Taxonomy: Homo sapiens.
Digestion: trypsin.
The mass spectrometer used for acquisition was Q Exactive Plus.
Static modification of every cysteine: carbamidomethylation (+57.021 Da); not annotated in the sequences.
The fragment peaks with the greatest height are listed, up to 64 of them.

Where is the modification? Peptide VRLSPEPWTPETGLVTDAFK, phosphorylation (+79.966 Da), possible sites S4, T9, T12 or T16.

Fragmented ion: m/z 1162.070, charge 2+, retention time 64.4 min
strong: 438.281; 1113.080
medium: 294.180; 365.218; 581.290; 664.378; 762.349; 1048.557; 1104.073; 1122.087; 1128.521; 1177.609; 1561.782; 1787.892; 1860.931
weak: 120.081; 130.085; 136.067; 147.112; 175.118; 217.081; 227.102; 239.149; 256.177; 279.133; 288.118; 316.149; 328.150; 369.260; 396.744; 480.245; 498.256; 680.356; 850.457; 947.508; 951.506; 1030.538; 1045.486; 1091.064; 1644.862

With the modification at S4, the peptide reads VRLS[Phospho]PEPWTPETGLVTDAFK. With the modification on S4 there is a fit to b6+ at 762.349, y14+ at 1561.782 and y16+ at 1787.892; with it on T9 there is not. Localization to S4 is in line with b6+ at 762.349, y11+ at 1177.609 and y14+ at 1561.782; localization to T12 is not. The signal assigned to b6+ at 762.349, y11+ at 1177.609 and y14+ at 1561.782 is compatible with S4 and not with T16.

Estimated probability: 0.99
Peaks accounted for: {"147.112": "y1+", "294.180": "y2+", "365.218": "y3+", "480.245": "y4+", "581.290": "y5+", "680.356": "y6+", "850.457": "y8+", "951.506": "y9+", "1177.609": "y11+", "1561.782": "y14+", "1787.892": "y16+", "256.177": "b2+", "369.260": "b3+", "762.349": "b6+", "1045.486": "b8+", "130.085": "y1-NH3+", "239.149": "b2-NH3+", "438.281": "b4-H3PO4+", "664.378": "b6-H3PO4+", "947.508": "b8-H3PO4+", "1048.557": "b9-H3PO4+", "1128.521": "b9-H2O+", "1644.862": "b15-H3PO4+", "1860.931": "b17-H3PO4+", "1113.080": "precursor-H3PO4++", "217.081": "int(TD)", "227.102": "int(PE)", "288.118": "int(ETG)", "316.149": "int(VTD)", "328.150": "int(TPE)", "498.256": "int(PETGL)", "120.081": "Imm-F"}